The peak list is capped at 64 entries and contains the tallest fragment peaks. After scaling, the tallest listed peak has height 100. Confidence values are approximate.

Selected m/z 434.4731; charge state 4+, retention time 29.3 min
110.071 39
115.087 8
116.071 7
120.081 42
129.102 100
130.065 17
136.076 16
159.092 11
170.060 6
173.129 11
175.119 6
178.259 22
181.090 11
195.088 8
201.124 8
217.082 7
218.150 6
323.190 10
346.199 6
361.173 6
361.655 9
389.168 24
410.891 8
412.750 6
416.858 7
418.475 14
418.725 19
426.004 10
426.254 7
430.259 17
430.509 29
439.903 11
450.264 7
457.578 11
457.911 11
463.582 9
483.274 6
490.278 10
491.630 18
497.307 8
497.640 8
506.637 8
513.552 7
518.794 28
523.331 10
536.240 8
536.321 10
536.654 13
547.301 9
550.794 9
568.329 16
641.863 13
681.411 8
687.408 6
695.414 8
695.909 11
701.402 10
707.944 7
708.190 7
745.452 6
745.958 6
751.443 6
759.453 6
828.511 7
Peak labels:
110.07: imm. H
120.08: imm. F
195.09: b2
361.17: a4
389.17: b4
418.48: p-CH4SO^4+
418.73: p-CH4SO^4+ isotope
490.28: y4
518.79: y9-CH4SO^2+
536.24: b5
550.79: y9^2+
Shortlist:
* HGGHFVHM[Oxidation]RGLPFRA 0.90
Modifications: oxidation on M8; Formula: C78H115N27O17S; Calculated mass: 1733.8685 Da; Precursor mass error: -3.0 ppm; Share of listed intensity explained: 25%; Cleavages seen: 5 of 14; From protein: Heterogeneous nuclear ribonucleoprotein H3 (HNRNPH3, P31942); Position in protein: 192-206; Species: Homo sapiens; Order taken from the database: H1-G2, G3-H4, H7-L11, P12-A15

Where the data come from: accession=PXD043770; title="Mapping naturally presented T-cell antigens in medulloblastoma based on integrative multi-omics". This sample is of Homo sapiens origin. Recorded for this sample: material: brain tumor tissue; clinical group: medulloblastoma; extract: HLA class II immunoprecipitation (Tü39 and L243). The peptides went into the measurement without being digested by a protease. Data were collected with HCD fragmentation on Orbitrap Fusion Lumos.